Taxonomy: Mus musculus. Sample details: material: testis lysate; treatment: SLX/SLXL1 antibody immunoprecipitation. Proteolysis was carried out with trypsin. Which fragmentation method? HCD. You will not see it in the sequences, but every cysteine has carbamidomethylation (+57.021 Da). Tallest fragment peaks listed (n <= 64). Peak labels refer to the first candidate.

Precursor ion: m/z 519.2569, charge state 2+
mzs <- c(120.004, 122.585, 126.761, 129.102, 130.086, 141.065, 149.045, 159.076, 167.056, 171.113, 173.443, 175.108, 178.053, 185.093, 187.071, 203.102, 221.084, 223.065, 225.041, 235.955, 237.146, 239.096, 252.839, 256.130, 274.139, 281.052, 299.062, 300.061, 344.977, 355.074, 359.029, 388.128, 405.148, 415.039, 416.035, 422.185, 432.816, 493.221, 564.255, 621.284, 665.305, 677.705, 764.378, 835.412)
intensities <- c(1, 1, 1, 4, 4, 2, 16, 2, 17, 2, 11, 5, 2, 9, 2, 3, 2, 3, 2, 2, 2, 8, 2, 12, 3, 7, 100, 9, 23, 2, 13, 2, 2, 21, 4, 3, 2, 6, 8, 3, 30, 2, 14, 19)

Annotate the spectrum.
ion	m/z
y3+	422.185
y4+	493.221
y5+	564.255
y6+	665.305
y7+	764.378
y8+	835.412
b2+	203.102
b3+	274.139
y3-NH3+	405.148
b2-H2O+	185.093
b3-H2O+	256.130
a2+	175.108

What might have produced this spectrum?
TTAVTAACSR
Confidence: very high